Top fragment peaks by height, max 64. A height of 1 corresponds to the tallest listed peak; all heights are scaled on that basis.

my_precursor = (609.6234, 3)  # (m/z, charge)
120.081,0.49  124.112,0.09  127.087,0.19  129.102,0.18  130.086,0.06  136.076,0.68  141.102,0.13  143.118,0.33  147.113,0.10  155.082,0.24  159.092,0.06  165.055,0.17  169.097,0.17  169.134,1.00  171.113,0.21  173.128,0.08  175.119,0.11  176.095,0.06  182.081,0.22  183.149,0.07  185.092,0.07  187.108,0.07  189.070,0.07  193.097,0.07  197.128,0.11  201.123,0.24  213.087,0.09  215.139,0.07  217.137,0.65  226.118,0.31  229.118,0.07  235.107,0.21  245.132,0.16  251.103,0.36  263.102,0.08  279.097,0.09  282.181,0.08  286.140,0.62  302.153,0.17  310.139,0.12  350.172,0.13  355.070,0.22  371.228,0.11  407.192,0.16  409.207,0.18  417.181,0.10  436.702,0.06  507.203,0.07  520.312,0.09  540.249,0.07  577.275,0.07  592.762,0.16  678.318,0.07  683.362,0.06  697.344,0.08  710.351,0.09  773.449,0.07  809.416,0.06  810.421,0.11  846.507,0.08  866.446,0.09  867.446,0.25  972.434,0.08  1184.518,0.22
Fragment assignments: 136.076 (imm Y), 217.137 (a2), 245.132 (b2), 302.153 (b3), 507.203 (y4), 592.762 (y11++), 972.434 (y9), 1184.518 (y11)
Candidate sequences:
1) IMGLDLPDGGHLTHGYM (more likely than not)
Precursor neutral mass: 1825.848 Da

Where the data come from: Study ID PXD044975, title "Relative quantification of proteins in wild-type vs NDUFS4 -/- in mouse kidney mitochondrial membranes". The sample was taken from Mus musculus. The study examines how loss of complex I subunit NDUFS4, in a mouse model of Leigh syndrome, affects complex I structure, assembly and function. This dataset gives label-free relative quantification of proteins in kidney mitochondrial membranes from wild-type and ndufs4 knockout littermates, with repeated injections of one sample per genotype. Sample details: material: kidney mitochondrial membranes; genotype: wild type; health: healthy; time: age 4-5 weeks. The protease used was trypsin. Instrument = Q Exactive HF; fragmentation = HCD.